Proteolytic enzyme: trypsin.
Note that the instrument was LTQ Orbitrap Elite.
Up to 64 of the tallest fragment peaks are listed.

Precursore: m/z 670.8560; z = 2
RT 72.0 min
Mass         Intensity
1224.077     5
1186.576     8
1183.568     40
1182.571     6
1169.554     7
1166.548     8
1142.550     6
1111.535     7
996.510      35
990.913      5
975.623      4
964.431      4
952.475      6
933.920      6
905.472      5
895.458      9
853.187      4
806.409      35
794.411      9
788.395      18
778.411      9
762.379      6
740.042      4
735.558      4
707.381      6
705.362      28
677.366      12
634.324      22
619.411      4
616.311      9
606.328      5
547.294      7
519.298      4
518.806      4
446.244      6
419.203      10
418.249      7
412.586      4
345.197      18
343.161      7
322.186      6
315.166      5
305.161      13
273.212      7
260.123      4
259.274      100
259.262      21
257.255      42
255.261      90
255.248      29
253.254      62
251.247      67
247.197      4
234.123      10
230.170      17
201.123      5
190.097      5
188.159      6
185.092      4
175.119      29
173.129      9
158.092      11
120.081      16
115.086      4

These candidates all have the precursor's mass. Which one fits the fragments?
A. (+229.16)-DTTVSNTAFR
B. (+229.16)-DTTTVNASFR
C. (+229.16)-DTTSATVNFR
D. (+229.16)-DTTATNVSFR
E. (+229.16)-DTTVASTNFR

It's C: (+229.16)-DTTSATVNFR. The number of matched b and y ions is 8 for A, 8 for B, 13 for C, 8 for D and 9 for E.

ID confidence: very high, 99%
Ion assignments: 175.12 = y1; 322.19 = y2; 707.38 = y6; 794.41 = y7; 895.46 = y8; 996.51 = y9; 345.20 = b1; 446.24 = b2; 547.29 = b3; 634.32 = b4; 705.36 = b5; 806.41 = b6; 905.47 = b7; 158.09 = y1-NH3; 305.16 = y2-NH3; 419.20 = y3-NH3; 616.31 = b4-H2O; 788.40 = b6-H2O; 418.25 = a2; 519.30 = a3; 606.33 = a4; 677.37 = a5; 778.41 = a6; 260.12 = int. TSA; 315.17 = int. TVN; 120.08 = immonium F; 230.17 = tag ion